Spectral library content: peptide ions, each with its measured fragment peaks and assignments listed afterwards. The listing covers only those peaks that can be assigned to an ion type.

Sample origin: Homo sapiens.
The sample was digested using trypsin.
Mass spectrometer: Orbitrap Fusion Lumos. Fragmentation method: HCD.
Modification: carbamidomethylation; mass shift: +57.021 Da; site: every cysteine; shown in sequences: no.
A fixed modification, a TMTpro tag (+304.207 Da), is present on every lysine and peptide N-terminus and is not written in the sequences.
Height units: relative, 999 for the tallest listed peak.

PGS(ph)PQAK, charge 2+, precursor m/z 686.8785
305.214 56 cleaved tag
451.320 64 y1
459.288 27 b2
522.357 55 y2
528.310 280 b3-H3PO4
637.888 999 precursor-H3PO4 2+
650.415 15 y3
677.872 27 precursor-H2O 2+
747.467 309 y4
753.420 30 b5-H3PO4
816.489 31 y5-H3PO4
824.458 30 b6-H3PO4
851.398 15 b5
873.510 16 y6-H3PO4
922.433 17 b6
Reliability: 99%